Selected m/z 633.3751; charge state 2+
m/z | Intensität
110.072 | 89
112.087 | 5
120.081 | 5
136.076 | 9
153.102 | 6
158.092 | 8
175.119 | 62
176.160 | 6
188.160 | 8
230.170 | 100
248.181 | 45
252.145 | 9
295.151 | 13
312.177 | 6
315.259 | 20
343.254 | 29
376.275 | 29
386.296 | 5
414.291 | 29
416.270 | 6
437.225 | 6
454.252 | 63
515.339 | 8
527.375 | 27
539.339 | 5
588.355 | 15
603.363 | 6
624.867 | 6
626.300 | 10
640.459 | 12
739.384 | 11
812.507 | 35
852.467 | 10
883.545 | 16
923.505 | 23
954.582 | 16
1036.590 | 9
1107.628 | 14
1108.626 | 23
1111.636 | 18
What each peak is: 110.072 [H immonium]; 112.087 [R-NH3 immonium]; 158.092 [y1-NH3]; 175.119 [y1]; 230.170 [cleaved tag]; 295.151 [y2-NH3]; 312.177 [y2]; 315.259 [a1]; 343.254 [b1]; 386.296 [a2]; 414.291 [b2]; 437.225 [y4-NH3]; 454.252 [y4]; 527.375 [b3]; 624.867 [precursor-NH3^2+]; 626.300 [y6]; 640.459 [b4]; 739.384 [y7]; 812.507 [b6]; 852.467 [y8]; 883.545 [b7]; 923.505 [y9]; 954.582 [b8]
Candidate: (+229.16)-LALIGDAAHR
Estimated confidence: confident
Elemental formula: C53[13C]4H97N16[15N]O15
Precursor error: -7.7 ppm
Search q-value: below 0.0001
Source protein: Ubiquinone biosynthesis monooxygenase COQ6, mitochondrial (COQ6, F6W424)
Protein positions: 431-440
Precursor neutral mass: 1264.736 Da

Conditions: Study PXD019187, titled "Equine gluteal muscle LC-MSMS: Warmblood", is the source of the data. Sample from Equus caballus. Experimental condition: strain: Warmblood; material: gluteus medius muscle; mixed groups: myofibrillar myopathy and control horses in one TMT10 set; extract: RIPA buffer protein extract, tryptic peptides. Protease for the digest: trypsin. Acquisition was done on Q Exactive HF.